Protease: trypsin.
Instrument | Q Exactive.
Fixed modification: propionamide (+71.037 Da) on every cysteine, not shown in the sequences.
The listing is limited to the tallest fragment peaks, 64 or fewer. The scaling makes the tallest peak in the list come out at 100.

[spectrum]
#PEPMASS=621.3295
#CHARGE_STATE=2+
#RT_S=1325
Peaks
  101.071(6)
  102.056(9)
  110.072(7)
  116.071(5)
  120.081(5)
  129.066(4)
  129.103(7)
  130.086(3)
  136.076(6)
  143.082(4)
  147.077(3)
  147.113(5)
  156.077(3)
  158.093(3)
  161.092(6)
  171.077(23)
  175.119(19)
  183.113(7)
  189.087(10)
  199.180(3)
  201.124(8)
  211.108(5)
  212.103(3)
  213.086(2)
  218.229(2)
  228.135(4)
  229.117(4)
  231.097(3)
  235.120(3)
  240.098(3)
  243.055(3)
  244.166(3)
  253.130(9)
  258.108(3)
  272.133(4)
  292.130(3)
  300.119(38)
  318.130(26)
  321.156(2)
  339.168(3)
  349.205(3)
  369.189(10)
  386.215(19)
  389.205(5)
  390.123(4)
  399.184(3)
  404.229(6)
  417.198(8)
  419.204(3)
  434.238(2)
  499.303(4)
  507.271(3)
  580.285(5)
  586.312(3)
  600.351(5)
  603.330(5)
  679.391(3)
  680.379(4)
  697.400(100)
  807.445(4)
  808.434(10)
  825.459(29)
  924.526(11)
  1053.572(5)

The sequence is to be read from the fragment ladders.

The 2+ precursor at m/z 621.3295 corresponds to a neutral mass of 1240.644 Da.

Reading from the C-terminal end, the y series starts at water plus a proton (19.018):
y1 175.119: +156.101 = R
y3 386.215: +211.096 = a mass that would fit N + P
y4 499.303: +113.088 = L/I
y5 600.351: +101.048 = T
y6 697.400: +97.049 = P
y7 825.459: +128.059 = Q
y8 924.526: +99.067 = V
y9 1053.572: +129.046 = E
Gap between the last y ion and the whole peptide (MH+): 188.08 = a mass that would fit G + M, or S + T

From a start of one proton (1.007), the b ions read from the N-terminal end:
b2 189.087: +188.080 = a mass that would fit G + M, or S + T
b3 318.130: +129.043 = E
b4 417.198: +99.068 = V

That gives <188.080>EVQPTL<211.096>R; these steps do not settle the rest. Mass does not tell L from I, so L stands for either.

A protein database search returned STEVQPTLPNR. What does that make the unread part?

Gap 188.080 -> ST (188.080)
Gap 211.096 -> PN (211.096)
Total: 1240.641 Da calculated, 1240.644 Da from the precursor.

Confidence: 99%
Peak assignments:
101.07 → imm(Q)
102.06 → imm(E)
158.09 → y1-NH3
161.09 → a2
171.08 → b2-H2O
175.12 → y1
189.09 → b2
201.12 → EV-CO internal
211.11 → EV-H2O internal
212.10 → PN internal
213.09 → TE-H2O internal
228.14 → VQ internal
229.12 → EV internal
231.10 → TE internal
272.13 → y2-NH3
300.12 → b3-H2O
318.13 → b3
349.21 → y6^2+
369.19 → y3-NH3
386.22 → y3
389.21 → a4
399.18 → b4-H2O
404.23 → y7-H2O^2+
417.20 → b4
499.30 → y4
600.35 → y5
679.39 → y6-H2O
680.38 → y6-NH3
697.40 → y6
807.45 → y7-H2O
808.43 → y7-NH3
825.46 → y7
924.53 → y8
1053.57 → y9